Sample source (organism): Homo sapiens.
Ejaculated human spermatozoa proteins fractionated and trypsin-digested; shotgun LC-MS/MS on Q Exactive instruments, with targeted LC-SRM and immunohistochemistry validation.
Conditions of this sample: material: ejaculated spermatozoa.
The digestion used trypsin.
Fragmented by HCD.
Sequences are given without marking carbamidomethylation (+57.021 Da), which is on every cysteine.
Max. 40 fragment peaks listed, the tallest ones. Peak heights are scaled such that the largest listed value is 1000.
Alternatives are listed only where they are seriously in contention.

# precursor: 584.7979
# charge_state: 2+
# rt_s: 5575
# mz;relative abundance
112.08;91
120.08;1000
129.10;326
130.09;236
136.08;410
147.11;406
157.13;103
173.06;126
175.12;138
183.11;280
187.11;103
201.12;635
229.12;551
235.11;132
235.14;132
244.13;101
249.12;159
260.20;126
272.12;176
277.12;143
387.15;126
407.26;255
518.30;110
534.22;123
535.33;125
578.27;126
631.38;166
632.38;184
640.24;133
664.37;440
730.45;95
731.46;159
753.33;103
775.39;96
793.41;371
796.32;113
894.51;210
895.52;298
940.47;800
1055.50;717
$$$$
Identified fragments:
| m/z | ion |
|---|---|
| 147.11 | y1 +K |
| 260.20 | y2 +L |
| 407.26 | y3 +F |
| 535.33 | y4 +Q |
| 664.37 | y5 +E |
| 793.41 | y6 +E |
| 940.47 | y7 +F |
| 1055.50 | y8 +D |
| 229.12 | b2 +ID |
| 129.10 | y1-H2O |
| 130.09 | y1-NH3 |
| 775.39 | y6-H2O |
| 201.12 | a2 |
| 249.12 | internal FE-CO |
| 277.12 | internal FE |
| 387.15 | internal EEQ |
| 534.22 | internal FEEQ |
| 120.08 | immonium F |
Peptide call: IDFEEQFLK (0.99)
Mods: none
Molecular formula: C55H81N11O17
Matched intensity: 66%
Bond coverage: 8 of 8
Protein match: Sperm flagellar protein 2 (SPEF2, Q9C093)
Species: Homo sapiens